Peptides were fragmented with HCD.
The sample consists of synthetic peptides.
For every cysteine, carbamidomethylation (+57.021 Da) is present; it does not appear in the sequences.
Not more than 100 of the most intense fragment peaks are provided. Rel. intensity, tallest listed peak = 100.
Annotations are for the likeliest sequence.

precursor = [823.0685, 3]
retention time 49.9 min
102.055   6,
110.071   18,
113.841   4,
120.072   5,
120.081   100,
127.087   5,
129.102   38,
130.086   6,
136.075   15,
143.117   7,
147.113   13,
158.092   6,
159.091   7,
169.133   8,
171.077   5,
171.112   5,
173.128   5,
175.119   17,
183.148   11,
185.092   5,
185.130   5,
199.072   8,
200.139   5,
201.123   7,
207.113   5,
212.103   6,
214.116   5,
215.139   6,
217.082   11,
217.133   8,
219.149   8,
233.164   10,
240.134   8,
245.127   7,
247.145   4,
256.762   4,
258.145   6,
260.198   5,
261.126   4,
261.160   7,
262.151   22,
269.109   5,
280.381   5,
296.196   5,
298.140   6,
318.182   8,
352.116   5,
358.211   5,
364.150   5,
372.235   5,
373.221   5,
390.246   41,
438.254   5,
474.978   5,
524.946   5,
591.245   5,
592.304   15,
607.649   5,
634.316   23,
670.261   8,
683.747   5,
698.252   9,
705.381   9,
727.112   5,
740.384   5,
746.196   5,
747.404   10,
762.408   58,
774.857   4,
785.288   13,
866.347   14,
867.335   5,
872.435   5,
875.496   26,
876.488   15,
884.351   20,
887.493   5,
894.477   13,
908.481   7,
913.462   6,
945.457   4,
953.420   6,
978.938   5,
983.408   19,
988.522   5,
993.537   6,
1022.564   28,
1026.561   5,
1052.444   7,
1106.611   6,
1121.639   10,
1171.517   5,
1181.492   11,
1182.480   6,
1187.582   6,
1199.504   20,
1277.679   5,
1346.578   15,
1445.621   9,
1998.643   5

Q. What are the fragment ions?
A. 147.113 (y1) | 390.246 (y3) | 592.304 (y5) | 705.381 (y6) | 762.408 (y7) | 875.496 (y8) | 438.254 (y8^2) | 1022.564 (y9) | 1121.639 (y10) | 698.252 (b6) | 785.288 (b7) | 884.351 (b8) | 983.408 (b9) | 1199.504 (b11) | 1346.578 (b12) | 1445.621 (b13) | 129.102 (y1-H2O) | 130.086 (y1-NH3) | 372.235 (y3-H2O) | 373.221 (y3-NH3) | 866.347 (b8-H2O) | 867.335 (b8-NH3) | 1052.444 (b10-H2O) | 1181.492 (b11-H2O) | 1182.480 (b11-NH3) | 591.245 (b11-H2O^2) | 670.261 (a6) | 143.117 (LG-CO internal) | 171.112 (LG internal) | 173.128 (LS-CO internal) | 199.072 (SE-H2O internal) | 201.123 (LS internal) | 217.082 (SE internal) | 219.149 (FV-CO internal) | 233.164 (FL-CO internal) | 240.134 (GLS-H2O internal) | 247.145 (FV internal) | 258.145 (GLS internal) | 261.160 (FL internal) | 318.182 (FLG internal) | 364.150 (SEF internal) | 102.055 (imm. E) | 110.071 (imm. H) | 120.081 (imm. F)

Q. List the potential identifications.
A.
- MDEANHSVVSEFVFLGLSDSRK - 0.99

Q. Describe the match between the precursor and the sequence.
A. Against the calculated m/z of 823.0689, the error is -0.5 ppm.